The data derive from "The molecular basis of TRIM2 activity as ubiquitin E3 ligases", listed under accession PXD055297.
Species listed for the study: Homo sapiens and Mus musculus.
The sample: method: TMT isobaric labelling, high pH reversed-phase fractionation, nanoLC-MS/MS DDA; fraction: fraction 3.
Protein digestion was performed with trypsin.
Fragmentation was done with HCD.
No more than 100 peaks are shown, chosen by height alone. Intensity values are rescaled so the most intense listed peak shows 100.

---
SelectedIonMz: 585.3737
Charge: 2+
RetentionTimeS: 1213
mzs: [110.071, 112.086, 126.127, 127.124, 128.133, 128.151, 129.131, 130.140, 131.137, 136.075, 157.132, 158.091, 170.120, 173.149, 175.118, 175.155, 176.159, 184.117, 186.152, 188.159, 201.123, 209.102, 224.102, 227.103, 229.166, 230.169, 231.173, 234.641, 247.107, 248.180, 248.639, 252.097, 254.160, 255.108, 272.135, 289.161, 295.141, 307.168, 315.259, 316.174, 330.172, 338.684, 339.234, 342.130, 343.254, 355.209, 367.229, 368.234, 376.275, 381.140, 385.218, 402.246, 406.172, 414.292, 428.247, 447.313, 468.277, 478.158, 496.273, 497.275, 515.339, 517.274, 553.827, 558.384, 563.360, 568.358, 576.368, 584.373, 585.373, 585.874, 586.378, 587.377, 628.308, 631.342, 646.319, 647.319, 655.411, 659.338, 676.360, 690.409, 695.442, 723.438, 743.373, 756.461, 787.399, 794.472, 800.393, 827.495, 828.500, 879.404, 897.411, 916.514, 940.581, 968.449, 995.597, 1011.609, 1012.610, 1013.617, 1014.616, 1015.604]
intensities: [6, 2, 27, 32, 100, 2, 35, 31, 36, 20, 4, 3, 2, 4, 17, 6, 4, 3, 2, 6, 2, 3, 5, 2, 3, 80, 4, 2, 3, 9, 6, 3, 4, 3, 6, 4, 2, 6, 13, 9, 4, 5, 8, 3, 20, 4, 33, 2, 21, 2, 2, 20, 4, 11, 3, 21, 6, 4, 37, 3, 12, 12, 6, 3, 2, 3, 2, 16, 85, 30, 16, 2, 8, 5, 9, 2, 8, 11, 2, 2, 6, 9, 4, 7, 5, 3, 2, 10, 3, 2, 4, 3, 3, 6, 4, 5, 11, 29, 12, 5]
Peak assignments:
376.275  y1
447.313  y2
655.411  y4
756.461  y5
827.495  y6
343.254  b1
414.292  b2
515.339  b3
723.438  b5
794.472  b6
315.259  a1
695.442  a5
576.368  p-H2O++
585.373  p++
110.071  immonium H
230.169  intact tag
126.127  tag reporter
127.124  tag reporter
128.133  tag reporter
129.131  tag reporter
130.140  tag reporter
131.137  tag reporter
231.173  intact tag isotope
585.874  p++ isotope
586.378  p++ 2nd isotope
828.500  y6 isotope
Best match: [+229.1629]-LATAHAK[+229.1629] 0.95
PTMs: a TMT 6/10/11-plex tag on the N-terminus and a TMT 6/10/11-plex tag on K7 | Molecular formula: C47[13C]8H94N12[15N]2O13 | Error: -0.5 ppm | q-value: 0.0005 | Precursor neutral mass: 1168.733 Da